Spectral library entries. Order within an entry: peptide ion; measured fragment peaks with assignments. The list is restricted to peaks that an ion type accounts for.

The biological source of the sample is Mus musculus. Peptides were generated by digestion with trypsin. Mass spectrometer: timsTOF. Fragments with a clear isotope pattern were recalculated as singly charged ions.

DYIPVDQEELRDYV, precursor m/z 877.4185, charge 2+
183.149; 37 (int. IP-CO),
197.129; 98 (int. PV),
211.145; 36 (int. IP),
215.140; 67 (int. EL-CO),
243.134; 31 (int. EL),
244.093; 35 (int. DQ),
251.103; 301 (a2),
279.098; 344 (b2),
312.155; 81 (int. PVD),
392.181; 40 (b3),
472.203; 84 (int. VDQE),
552.278; 33 (y4),
665.369; 39 (y5),
673.321; 22 (y11-NH3++),
738.364; 32 (y12++),
794.404; 41 (y6),
1051.503; 74 (y8),
1166.535; 188 (y9),
1265.604; 51 (y10),
1362.656; 999 (y11),
1475.721; 46 (y12)
Posterior probability: 0.99

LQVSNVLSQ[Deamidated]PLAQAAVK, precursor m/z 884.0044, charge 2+
129.102; 331 (y1-H2O),
130.086; 101 (y1-NH3),
143.118; 167 (int. AV-CO),
147.112; 149 (y1),
171.113; 68 (int. AV),
173.128; 79 (int. LS-CO),
183.113; 72 (int. LS-H2O),
200.103; 80 (int. AQ),
200.139; 94 (int. QV-CO),
201.124; 116 (int. LS),
202.082; 72 (int. SN),
225.123; 185 (b2-NH3),
228.134; 139 (int. QV),
242.150; 999 (b2),
283.141; 121 (int. VSN-H2O),
301.150; 246 (int. VSN),
341.218; 191 (b3),
388.257; 108 (y4),
400.217; 123 (int. VSNV),
410.243; 102 (b4-H2O),
414.234; 77 (int. SNVL),
525.266; 104 (b5-NH3),
587.349; 131 (y6),
624.336; 88 (b6-NH3),
641.364; 103 (b6),
797.489; 372 (y8),
926.541; 97 (y9),
1013.565; 517 (y10),
1126.648; 679 (y11),
1225.718; 115 (y12),
1339.759; 86 (y13),
1426.792; 263 (y14),
1525.862; 142 (y15)
Posterior probability: 0.98

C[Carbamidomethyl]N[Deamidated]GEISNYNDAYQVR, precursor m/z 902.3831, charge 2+
133.044; 100 (a1),
136.076; 60 (Y immonium),
175.119; 185 (y1),
187.072; 36 (int. GE),
201.124; 34 (int. IS),
274.188; 79 (y2),
276.065; 37 (b2),
302.099; 130 (int. N[Deamidated]GE),
315.078; 34 (b3-H2O),
316.060; 59 (b3-NH3),
333.087; 72 (b3),
387.191; 32 (int. GEIS),
402.246; 131 (y3),
415.182; 74 (int. N[Deamidated]GEI),
434.134; 77 (a4),
444.119; 102 (b4-H2O),
445.104; 78 (b4-NH3),
462.130; 319 (b4),
547.218; 152 (a5),
557.209; 25 (b5-H2O),
565.312; 110 (y4),
575.214; 85 (b5),
636.349; 290 (y5),
644.243; 23 (b6-H2O),
751.376; 137 (y6),
865.419; 277 (y7),
893.377; 50 (p-H2O++),
1028.483; 289 (y8),
1125.501; 48 (y9-NH3),
1142.524; 297 (y9),
1212.532; 62 (y10-NH3),
1229.556; 999 (y10),
1342.642; 332 (y11),
1471.696; 69 (y12),
1528.716; 41 (y13)
Posterior probability: 0.99